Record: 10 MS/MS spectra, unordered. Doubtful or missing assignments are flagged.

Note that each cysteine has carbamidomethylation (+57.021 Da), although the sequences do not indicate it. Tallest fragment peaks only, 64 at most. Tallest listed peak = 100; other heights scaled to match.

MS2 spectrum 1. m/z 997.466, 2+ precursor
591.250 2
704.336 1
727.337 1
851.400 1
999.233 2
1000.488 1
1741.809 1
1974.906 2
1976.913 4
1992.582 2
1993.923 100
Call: PSGQSGAAASESLFISNHAY
Certainty: highly likely
Monoisotopic mass: 1992.9177 Da
Matched intensity: 90%
Protein match: Fructose-bisphosphate aldolase A (Aldoa, P05064)
Interpreted peaks:
y5: 591.250
y6: 704.336
b9: 727.337
y7: 851.400
b18: 1741.809
precursor: 1993.923

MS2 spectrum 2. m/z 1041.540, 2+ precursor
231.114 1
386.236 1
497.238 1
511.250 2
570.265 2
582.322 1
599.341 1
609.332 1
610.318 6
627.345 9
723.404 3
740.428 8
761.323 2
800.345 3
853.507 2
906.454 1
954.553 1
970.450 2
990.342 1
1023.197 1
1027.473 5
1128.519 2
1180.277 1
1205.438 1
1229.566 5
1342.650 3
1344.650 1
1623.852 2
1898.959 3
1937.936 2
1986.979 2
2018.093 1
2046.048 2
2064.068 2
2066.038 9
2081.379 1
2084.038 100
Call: LATGANVILTTGGIDDM[Oxidation]YLK
Certainty: highly likely
Monoisotopic mass: 2081.0715 Da
Matched intensity: 27%
Interpreted peaks:
b6-NH3: 511.250
b7-H2O: 609.332
b7-NH3: 610.318
b7: 627.345
b8-NH3: 723.404
b8: 740.428
y6: 800.345
b9: 853.507
y8-CH4SO: 906.454
b10: 954.553
y8: 970.450
y9: 1027.473
y10: 1128.519
y11: 1229.566
y12: 1342.650

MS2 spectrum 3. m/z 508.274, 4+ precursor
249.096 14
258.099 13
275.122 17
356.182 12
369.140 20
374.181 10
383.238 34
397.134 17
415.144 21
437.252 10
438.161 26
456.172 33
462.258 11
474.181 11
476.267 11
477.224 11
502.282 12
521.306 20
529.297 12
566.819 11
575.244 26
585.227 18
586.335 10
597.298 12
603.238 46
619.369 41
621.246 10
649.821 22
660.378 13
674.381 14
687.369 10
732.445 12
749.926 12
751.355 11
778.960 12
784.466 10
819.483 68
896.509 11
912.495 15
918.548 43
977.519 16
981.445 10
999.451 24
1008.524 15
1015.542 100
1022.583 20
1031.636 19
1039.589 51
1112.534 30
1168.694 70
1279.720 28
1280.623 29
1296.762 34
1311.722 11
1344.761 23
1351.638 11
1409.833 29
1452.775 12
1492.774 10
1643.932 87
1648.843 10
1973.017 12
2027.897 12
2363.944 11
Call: ST[Dehydrated]SESFIQHIVSLVHHVK
Certainty: less likely
Also possible: S[Dehydrated]TSESFIQHIVSLVHHVK - less likely; STS[Dehydrated]ESFIQHIVSLVHHVK - less likely; STSE[Dehydrated]SFIQHIVSLVHHVK - less likely
Localization is not certain.
Protein match: Bcl-2-associated transcription factor 1 (Bclaf1, Q8K019)
Interpreted peaks (best match):
internal HH: 275.122
b4-H2O: 369.140
y3: 383.238
internal HIVS: 437.252
b5-H2O: 456.172
b5: 474.181
b11-H2O 2+: 597.298
b6-H2O: 603.238
y5: 619.369
b6: 621.246
b12 2+: 649.821
y6: 732.445
y13 2+: 778.960
y7: 819.483
y8: 918.548
b9-H2O: 981.445
b9: 999.451
precursor 2+: 1015.542
y9: 1031.636
b10: 1112.534
y10: 1168.694
y11-NH3: 1279.720
b12-H2O: 1280.623
y11: 1296.762
y12: 1409.833
b14-H2O: 1492.774
y14: 1643.932

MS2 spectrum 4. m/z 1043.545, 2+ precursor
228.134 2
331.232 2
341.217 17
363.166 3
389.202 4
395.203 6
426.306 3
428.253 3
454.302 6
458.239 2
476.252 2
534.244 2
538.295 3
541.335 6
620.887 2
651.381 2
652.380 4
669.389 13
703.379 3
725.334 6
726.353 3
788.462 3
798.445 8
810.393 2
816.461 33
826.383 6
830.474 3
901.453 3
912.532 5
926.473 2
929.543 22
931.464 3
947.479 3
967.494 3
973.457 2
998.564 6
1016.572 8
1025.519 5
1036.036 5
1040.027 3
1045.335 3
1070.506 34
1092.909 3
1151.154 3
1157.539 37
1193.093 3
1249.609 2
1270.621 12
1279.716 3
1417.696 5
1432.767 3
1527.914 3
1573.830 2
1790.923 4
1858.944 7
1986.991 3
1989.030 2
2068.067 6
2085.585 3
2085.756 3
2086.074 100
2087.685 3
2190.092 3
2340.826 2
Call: VQLLSQFISPFTGCIYGR
Certainty: almost certain
Monoisotopic mass: 2085.0717 Da
Matched intensity: 75%
Protein match: Small ribosomal subunit protein bS18m (Mrps18c, Q8R2L5)
Interpreted peaks:
b2: 228.134
b3: 341.217
internal SQF: 363.166
y3: 395.203
a4: 426.306
b4: 454.302
internal LSQF: 476.252
b5: 541.335
b6-H2O: 651.381
b6: 669.389
y6: 725.334
a7: 788.462
b7-H2O: 798.445
b7: 816.461
y7: 826.383
b8: 929.543
y8: 973.457
b9-H2O: 998.564
b9: 1016.572
y9: 1070.506
y10: 1157.539
y11: 1270.621
y12: 1417.696
y16: 1858.944
y17: 1986.991
precursor: 2086.074

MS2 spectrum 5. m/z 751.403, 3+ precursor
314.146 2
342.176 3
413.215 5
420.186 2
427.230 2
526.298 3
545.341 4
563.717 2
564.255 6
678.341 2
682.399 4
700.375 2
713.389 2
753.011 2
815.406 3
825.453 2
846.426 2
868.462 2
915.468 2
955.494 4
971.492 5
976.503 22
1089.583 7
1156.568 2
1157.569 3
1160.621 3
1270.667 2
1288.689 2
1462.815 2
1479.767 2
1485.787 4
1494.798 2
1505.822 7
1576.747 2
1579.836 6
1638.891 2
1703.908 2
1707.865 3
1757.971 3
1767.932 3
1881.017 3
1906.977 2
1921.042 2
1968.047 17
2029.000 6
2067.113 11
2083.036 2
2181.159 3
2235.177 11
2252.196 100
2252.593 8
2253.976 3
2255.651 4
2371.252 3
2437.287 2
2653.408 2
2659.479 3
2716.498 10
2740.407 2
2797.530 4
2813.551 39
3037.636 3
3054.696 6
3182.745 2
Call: ANVSIEDRVISLSGEHSIIGR
Certainty: highly likely
Monoisotopic mass: 2251.1921 Da
Matched intensity: 41%
Protein match: Superoxide dismutase [Cu-Zn] (Sod1, P08228)
Interpreted peaks:
y5: 545.341
y6: 682.399
y8: 868.462
y9: 955.494
y15: 1638.891
b16: 1707.865
y16: 1767.932
y17: 1881.017
y18: 1968.047
y19: 2067.113
y20: 2181.159
precursor: 2252.196

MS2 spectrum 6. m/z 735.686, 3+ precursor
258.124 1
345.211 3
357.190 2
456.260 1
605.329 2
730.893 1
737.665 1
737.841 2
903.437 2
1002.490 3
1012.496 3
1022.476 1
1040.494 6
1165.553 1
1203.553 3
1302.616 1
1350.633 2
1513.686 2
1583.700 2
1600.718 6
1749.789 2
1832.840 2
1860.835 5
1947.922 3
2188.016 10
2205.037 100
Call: unassigned

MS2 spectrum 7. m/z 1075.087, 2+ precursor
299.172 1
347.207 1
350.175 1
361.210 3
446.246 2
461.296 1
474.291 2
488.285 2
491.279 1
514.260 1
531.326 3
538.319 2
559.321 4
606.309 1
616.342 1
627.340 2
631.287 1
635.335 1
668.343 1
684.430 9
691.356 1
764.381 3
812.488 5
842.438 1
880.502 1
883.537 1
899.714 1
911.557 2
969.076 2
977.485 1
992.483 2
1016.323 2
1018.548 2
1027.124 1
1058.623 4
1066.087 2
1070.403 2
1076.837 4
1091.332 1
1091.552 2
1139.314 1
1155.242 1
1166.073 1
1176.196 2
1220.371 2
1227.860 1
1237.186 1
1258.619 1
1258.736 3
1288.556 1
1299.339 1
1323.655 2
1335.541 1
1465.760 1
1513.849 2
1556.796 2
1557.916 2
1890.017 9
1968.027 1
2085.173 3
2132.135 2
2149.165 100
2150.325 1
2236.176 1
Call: LFGGLAGM[Oxidation]GATVFVQPLDLVK
Certainty: almost certain
Monoisotopic mass: 2148.1653 Da
Matched intensity: 63%
Protein match: Mitochondrial 2-oxoglutarate/malate carrier protein (Slc25a11, Q9CR62)
Interpreted peaks:
y4: 474.291
b5: 488.285
a6: 531.326
b6: 559.321
b7: 616.342
y6: 684.430
y7: 812.488
y8: 911.557
b11: 992.483
y20 2+: 1018.548
y9: 1058.623
precursor-H2O 2+: 1066.087
b12: 1091.552
y11: 1258.736
b15: 1465.760
precursor: 2149.165

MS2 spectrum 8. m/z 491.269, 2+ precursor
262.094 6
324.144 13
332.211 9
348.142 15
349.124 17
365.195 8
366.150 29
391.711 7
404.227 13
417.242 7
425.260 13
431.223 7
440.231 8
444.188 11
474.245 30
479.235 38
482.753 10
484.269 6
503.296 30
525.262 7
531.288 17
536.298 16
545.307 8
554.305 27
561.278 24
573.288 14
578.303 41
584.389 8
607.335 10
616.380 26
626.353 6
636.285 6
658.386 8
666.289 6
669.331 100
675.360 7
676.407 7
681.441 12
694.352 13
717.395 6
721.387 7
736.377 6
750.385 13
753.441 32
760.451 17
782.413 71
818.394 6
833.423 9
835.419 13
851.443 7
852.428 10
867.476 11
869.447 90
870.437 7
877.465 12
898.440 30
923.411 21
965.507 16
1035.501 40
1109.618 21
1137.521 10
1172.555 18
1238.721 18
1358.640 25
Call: NNHLVWAK
Certainty: almost certain
Monoisotopic mass: 980.5192 Da
Matched intensity: 28%
Protein match: Bifunctional phosphoribosylaminoimidazole carboxylase/phosphoribosylaminoimidazole succinocarboxamide synthetase (Paics, Q9DCL9)
Interpreted peaks:
b3-H2O: 348.142
b3-NH3: 349.124
internal NHL: 365.195
b3: 366.150
y3: 404.227
b4: 479.235
precursor-NH3 2+: 482.753
y4: 503.296
internal HLVW: 536.298
b5-NH3: 561.278
b5: 578.303
y5: 616.380
y6: 753.441
b7-NH3: 818.394
b7: 835.419
y7: 867.476

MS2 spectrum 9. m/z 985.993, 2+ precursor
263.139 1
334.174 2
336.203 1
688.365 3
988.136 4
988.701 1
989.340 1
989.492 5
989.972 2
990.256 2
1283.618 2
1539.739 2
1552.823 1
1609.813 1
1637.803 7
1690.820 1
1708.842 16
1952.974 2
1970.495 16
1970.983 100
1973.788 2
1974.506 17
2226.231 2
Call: HVVFTAETHNFPTGVAPF
Certainty: about even
Interpreted peaks:
y2: 263.139
y3: 334.174
b3: 336.203
y7: 688.365
b11: 1283.618
a15: 1609.813
b15: 1637.803
b16-H2O: 1690.820
b16: 1708.842
precursor: 1970.983

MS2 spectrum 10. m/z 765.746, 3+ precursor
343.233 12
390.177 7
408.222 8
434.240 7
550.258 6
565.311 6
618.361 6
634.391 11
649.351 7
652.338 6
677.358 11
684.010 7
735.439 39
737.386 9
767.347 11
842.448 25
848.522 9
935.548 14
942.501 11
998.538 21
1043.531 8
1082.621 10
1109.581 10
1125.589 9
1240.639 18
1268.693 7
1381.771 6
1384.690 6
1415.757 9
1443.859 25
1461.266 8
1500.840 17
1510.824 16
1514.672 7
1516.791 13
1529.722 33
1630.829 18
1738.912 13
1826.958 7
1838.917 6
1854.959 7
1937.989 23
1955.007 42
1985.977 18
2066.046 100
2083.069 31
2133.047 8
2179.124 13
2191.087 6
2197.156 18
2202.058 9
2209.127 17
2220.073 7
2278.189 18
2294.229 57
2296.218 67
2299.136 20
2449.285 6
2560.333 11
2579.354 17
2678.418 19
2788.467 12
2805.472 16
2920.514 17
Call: VLQQT[Dehydrated]LNYINQGVSHALTWK
Certainty: highly likely
Monoisotopic mass: 2294.2172 Da
Matched intensity: 33%
Protein match: Importin-7 (Ipo7, Q9EPL8)
Interpreted peaks:
y3: 434.240
y5: 618.361
y17 3+: 652.338
y7: 842.448
b8: 942.501
y9: 998.538
y11: 1240.639
y13: 1516.791
y14: 1630.829
y16: 1826.958
y17-NH3: 1937.989
y17: 1955.007
y18-NH3: 2066.046
y18: 2083.069
y19-NH3: 2179.124

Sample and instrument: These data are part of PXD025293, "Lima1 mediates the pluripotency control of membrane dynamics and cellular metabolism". Organism(s): Mus musculus. The proteins underwent trypsin digestion. The data come from timsTOF Pro. Multiply charged fragments may be listed at their singly charged m/z, since the data were charge-deconvoluted.